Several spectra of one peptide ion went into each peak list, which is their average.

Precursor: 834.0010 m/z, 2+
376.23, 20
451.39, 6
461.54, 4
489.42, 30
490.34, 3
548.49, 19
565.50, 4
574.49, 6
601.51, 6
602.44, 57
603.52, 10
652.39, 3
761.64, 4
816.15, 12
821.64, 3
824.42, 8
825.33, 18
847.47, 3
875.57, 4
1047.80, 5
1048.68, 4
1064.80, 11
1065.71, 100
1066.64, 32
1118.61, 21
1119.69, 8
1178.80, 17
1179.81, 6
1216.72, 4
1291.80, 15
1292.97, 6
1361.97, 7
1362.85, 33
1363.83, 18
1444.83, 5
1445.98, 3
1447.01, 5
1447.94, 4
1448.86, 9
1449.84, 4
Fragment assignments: 451.39 y(1), 565.50 y(2), 652.39 y(3), 1065.71 y(7), 1178.80 y(8), 1291.80 y(9), 376.23 b(1), 489.42 b(2), 602.44 b(3), 1216.72 b(9), 548.49 y(2)-NH3, 461.54 a(2), 574.49 a(3), 825.33 p-H2O++, 490.34 b(2) 13C, 603.52 b(3) 13C, 1066.64 y(7) 13C, 1179.81 y(8) 13C, 1292.97 y(9) 13C
Proposed sequence: [iTRAQ8plex]-ALLPQSTSNK[iTRAQ8plex] (near certain)
Formula: C59[13C]14H127N19[15N]2O22
Theoretical neutral mass: 1665.9875 Da
Share of listed intensity explained: 67%
Protein: Rhodanese-like domain-containing protein 4, chloroplastic (STR4, Q9M158)
Taxon: Arabidopsis thaliana
Residues the ladder does not order: P4-T7

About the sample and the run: The specimen is from Arabidopsis thaliana. Tandem mass spectra were obtained by CID. Fragments were measured at unit resolution, so match them within 0.5 m/z.